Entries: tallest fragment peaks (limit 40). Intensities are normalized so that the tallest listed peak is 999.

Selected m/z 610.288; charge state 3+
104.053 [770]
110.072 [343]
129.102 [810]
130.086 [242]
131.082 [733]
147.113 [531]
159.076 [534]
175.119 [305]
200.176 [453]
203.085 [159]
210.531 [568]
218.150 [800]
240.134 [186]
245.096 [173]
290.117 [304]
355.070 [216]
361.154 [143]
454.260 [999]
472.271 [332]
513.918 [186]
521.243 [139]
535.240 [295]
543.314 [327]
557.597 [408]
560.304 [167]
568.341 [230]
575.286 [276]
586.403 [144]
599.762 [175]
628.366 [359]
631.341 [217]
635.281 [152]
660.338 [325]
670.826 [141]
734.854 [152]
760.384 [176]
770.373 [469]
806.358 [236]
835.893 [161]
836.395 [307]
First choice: SAMAQKEEGHEAAAAEAK 99%
PTMs: none; Chemical formula: C74H121N23O29S; Monoisotopic mass: 1827.8421 Da; Intensity explained: 63%; Bond coverage: 9 of 17; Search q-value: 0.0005; Protein match: Probable cell wall elongation regulator TseB (tseB, P54396); Position in protein: 29-46; Organism: Bacillus subtilis; Residues whose order the peaks leave open: S1-A2, K6-H10, A13-E16
Explained peaks: 104.053 is immonium M | 110.072 is immonium H | 129.102 is y1-18 | 130.086 is y1-17 | 131.082 is a2 | 147.113 is y1 | 159.076 is b2 | 203.085 is AM internal | 218.150 is y2 | 290.117 is b3 | 361.154 is b4 | 513.918 is y15(3+) | 535.240 is b10(2+) | 557.597 is y16(3+) | 560.304 is y6 | 599.762 is b11(2+) | 631.341 is y7 | 635.281 is b12(2+) | 670.826 is y13(2+) | 734.854 is y14(2+) | 760.384 is y8 | 770.373 is y15(2+) | 806.358 is b16(2+) | 835.893 is y16(2+) | 836.395 is y16(2+) 13C

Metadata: The sample was taken from Bacillus subtilis subsp. subtilis str. 168. In-cell DSSO crosslinking, lysis, insoluble debris fraction, tryptic digestion, SCX enrichment/fractionation then peptide SEC; LC-MS/MS on Q Exactive HF with Ultimate 3000 UHPLC. Conditions of this sample: strain: 168; material: cell debris (insoluble fraction); treatment: in-cell crosslinking with DSSO; fraction: SCX 14. The digesting enzyme was trypsin. The measurements were made on Q Exactive HF.